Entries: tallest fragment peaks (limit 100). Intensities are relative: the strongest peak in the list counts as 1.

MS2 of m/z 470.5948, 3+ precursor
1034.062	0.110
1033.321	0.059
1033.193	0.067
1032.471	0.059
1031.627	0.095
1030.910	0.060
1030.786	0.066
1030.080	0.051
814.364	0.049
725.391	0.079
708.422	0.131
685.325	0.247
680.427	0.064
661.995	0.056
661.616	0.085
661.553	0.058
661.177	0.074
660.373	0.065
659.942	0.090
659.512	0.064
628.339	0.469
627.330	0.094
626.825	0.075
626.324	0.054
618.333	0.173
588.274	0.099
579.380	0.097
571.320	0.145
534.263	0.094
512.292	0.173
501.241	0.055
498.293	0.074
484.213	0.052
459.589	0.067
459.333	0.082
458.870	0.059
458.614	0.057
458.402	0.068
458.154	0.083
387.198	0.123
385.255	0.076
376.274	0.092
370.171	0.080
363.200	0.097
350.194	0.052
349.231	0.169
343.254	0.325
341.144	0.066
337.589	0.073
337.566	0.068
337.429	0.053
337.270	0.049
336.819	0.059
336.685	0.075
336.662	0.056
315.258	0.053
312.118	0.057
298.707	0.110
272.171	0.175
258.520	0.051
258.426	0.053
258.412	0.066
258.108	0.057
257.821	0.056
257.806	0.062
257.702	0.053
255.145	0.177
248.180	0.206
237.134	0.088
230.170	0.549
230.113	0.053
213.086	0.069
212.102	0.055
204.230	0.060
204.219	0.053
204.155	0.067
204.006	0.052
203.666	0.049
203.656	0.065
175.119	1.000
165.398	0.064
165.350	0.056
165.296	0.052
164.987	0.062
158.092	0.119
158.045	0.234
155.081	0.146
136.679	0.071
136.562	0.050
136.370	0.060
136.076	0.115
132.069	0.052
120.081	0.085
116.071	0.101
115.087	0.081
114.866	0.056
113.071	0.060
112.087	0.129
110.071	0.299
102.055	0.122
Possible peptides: {"(tmt)-LPREPSNPDR": 0.99}
Modified residues: a TMT 6/10/11-plex tag on the N-terminus; Molecular formula: C57[13C]4H101N18[15N]O19; Theoretical neutral mass: 1408.7626 Da; Precursor error: +0.0 ppm; Explained intensity: 36%; Cleavages seen: 7 of 9; Measured neutral mass: 1408.763 Da
Peak identities: [(102.055, "imm. E"), (112.087, "imm. R-NH3"), (158.092, "y(1)-NH3"), (175.119, "y(1)"), (230.170, "whole tag"), (298.707, "b(3)^2+"), (315.258, "a(1)"), (343.254, "b(1)"), (370.171, "y(3)-NH3"), (387.198, "y(3)"), (484.213, "y(4)-NH3"), (501.241, "y(4)"), (512.292, "b(7)^2+"), (534.263, "y(9)^2+"), (579.380, "b(3)-NH3"), (588.274, "y(5)"), (618.333, "b(9)^2+"), (685.325, "y(6)"), (708.422, "b(4)-NH3"), (814.364, "y(7)")]

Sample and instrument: Species: Mus musculus. Recorded for this sample: material: primary lung fibroblasts; tmt channels: control, hypoosmotic, hyperosmotic, low temperature, high temperature (duplicates) mixed in one run. Protease used: trypsin. Fragmentation: HCD; instrument: Q Exactive.